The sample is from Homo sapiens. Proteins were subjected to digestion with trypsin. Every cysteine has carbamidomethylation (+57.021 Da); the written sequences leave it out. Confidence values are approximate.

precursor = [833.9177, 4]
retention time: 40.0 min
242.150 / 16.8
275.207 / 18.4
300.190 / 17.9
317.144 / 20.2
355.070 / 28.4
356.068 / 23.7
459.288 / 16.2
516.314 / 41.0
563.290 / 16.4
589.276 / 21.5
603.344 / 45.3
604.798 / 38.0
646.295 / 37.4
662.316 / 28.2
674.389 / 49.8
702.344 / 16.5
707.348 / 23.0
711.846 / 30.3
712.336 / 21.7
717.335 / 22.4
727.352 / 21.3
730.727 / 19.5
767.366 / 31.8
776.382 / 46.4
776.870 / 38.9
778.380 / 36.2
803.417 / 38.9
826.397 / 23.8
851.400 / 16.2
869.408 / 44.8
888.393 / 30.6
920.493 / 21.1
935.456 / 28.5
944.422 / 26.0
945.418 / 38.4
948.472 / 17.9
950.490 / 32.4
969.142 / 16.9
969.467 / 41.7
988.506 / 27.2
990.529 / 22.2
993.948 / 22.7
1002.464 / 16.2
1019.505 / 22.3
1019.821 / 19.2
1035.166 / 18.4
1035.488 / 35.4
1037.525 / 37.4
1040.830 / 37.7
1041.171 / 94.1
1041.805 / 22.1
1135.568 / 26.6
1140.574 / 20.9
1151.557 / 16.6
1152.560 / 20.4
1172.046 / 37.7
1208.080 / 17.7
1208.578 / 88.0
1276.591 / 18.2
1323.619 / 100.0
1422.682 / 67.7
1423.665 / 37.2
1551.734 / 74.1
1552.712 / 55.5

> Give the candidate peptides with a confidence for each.
- LVSQTGPVHAPIFTM(ox)SVEVDGNSFEASGPSKK: near certain, 99%

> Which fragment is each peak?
{"y2": 275.207, "b3": 300.190, "int. SQT": 317.144, "y4": 459.288, "y5": 516.314, "y6": 603.344, "y12++": 604.798, "y13++": 662.316, "y7": 674.389, "y14++": 711.846, "y15-H2O++": 767.366, "y15++": 776.382, "y8": 803.417, "y17++": 869.408, "y27+++": 935.456, "y9": 950.490, "y28+++": 969.142, "b10": 990.529, "y10-H2O": 1019.505, "y10": 1037.525, "y30+++": 1040.830, "y30+++ M+1": 1041.171, "y11": 1151.557, "y11 M+1": 1152.560, "y22++": 1172.046, "y12": 1208.578, "y13": 1323.619, "y14": 1422.682, "y15": 1551.734}

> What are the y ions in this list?
y2, y4, y5, y6, y7, y8, y9, y10, y11, y12, y13, y14, y15, y17, y22, y27, y28 and y30.